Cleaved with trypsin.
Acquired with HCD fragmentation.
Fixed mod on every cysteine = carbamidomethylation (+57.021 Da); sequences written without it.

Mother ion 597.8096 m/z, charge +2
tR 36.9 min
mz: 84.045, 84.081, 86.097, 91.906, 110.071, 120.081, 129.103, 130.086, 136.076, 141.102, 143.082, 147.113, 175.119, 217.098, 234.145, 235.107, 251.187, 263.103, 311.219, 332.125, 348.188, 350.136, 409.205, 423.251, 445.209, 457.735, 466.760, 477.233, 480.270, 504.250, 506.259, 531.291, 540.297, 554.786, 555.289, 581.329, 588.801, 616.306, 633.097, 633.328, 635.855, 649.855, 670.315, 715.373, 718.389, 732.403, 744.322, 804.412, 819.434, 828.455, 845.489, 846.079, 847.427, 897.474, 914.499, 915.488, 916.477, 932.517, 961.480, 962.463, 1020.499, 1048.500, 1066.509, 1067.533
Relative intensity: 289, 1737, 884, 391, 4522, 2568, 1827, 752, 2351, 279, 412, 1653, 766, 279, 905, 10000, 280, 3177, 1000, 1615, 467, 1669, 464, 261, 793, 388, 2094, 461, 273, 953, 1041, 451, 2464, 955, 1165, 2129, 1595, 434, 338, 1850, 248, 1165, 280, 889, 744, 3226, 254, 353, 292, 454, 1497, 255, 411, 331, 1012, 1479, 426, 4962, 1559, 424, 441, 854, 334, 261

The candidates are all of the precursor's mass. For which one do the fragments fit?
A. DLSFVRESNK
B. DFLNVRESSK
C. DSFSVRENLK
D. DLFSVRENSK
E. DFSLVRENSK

Option: E; peptide: DFSLVRENSK.

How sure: 99%
Matched peaks: 84.045 (Imm-E-18); 84.081 (Imm-K-17); 86.097 (Imm-L/I); 120.081 (Imm-F); 129.103 (y1-18); 130.086 (y1-17); 147.113 (y1); 234.145 (y2); 235.107 (a2); 263.103 (b2); 332.125 (b3-18); 348.188 (y3); 350.136 (b3); 423.251 (y7^2); 445.209 (b4-18); 466.760 (y8^2); 477.233 (y4); 531.291 (y9-18^2); 540.297 (y9^2); 588.801 (precursor-18^2); 616.306 (y5-17); 633.328 (y5); 715.373 (y6-17); 718.389 (b6); 732.403 (y6); 819.434 (a7); 828.455 (y7-17); 845.489 (y7); 847.427 (b7); 914.499 (y8-18); 915.488 (y8-17); 932.517 (y8); 961.480 (b8); 1048.500 (b9)